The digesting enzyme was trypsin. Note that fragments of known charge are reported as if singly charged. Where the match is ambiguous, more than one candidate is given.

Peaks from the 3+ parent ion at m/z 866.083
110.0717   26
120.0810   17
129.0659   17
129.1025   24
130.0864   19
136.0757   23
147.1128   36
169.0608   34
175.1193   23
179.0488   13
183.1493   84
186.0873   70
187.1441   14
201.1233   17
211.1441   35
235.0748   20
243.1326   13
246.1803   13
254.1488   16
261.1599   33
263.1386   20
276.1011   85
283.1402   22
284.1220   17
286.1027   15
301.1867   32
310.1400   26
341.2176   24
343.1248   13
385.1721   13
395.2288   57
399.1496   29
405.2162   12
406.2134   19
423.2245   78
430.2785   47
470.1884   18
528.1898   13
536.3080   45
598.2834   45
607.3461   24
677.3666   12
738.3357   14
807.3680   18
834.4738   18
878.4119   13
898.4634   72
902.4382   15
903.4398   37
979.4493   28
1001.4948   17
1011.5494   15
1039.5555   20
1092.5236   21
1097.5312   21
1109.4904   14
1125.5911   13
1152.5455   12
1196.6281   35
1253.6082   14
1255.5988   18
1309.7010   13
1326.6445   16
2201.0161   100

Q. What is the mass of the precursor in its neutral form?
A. 2595.227 Da, the result of (m/z minus 1.00728) times 3.

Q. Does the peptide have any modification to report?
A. Yes, specifically carbamidomethylation on C22.

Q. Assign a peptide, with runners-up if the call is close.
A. GQPLPGEDEPLHAYITATNADC[Carbamidomethyl]VK [near certain, 99%]

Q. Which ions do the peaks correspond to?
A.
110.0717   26 imm(H)
120.0810   17 unassigned
129.0659   17 unassigned
129.1025   24 y1-H2O
130.0864   19 y1-NH3
136.0757   23 imm(Y)
147.1128   36 y1
169.0608   34 b2-NH3
175.1193   23 unassigned
179.0488   13 unassigned
183.1493   84 unassigned
186.0873   70 b2
187.1441   14 unassigned
201.1233   17 unassigned
211.1441   35 unassigned
235.0748   20 unassigned
243.1326   13 unassigned
246.1803   13 y2
254.1488   16 unassigned
261.1599   33 unassigned
263.1386   20 unassigned
276.1011   85 unassigned
283.1402   22 b3
284.1220   17 internal PGE
286.1027   15 unassigned
301.1867   32 unassigned
310.1400   26 unassigned
341.2176   24 unassigned
343.1248   13 unassigned
385.1721   13 unassigned
395.2288   57 unassigned
399.1496   29 internal PGED
405.2162   12 unassigned
406.2134   19 y3
423.2245   78 unassigned
430.2785   47 unassigned
470.1884   18 unassigned
528.1898   13 internal PGEDE
536.3080   45 unassigned
598.2834   45 unassigned
607.3461   24 unassigned
677.3666   12 unassigned
738.3357   14 unassigned
807.3680   18 y7
834.4738   18 unassigned
878.4119   13 y8
898.4634   72 unassigned
902.4382   15 unassigned
903.4398   37 unassigned
979.4493   28 y9
1001.4948   17 unassigned
1011.5494   15 unassigned
1039.5555   20 unassigned
1092.5236   21 y10
1097.5312   21 unassigned
1109.4904   14 unassigned
1125.5911   13 unassigned
1152.5455   12 unassigned
1196.6281   35 unassigned
1253.6082   14 unassigned
1255.5988   18 y11
1309.7010   13 unassigned
1326.6445   16 y12
2201.0161   100 y20

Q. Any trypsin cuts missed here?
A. Missed sites: 0.

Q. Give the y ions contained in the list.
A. y1, y2, y3, y7, y8, y9, y10, y11, y12 and y20.

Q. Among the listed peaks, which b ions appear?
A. b2 and b3.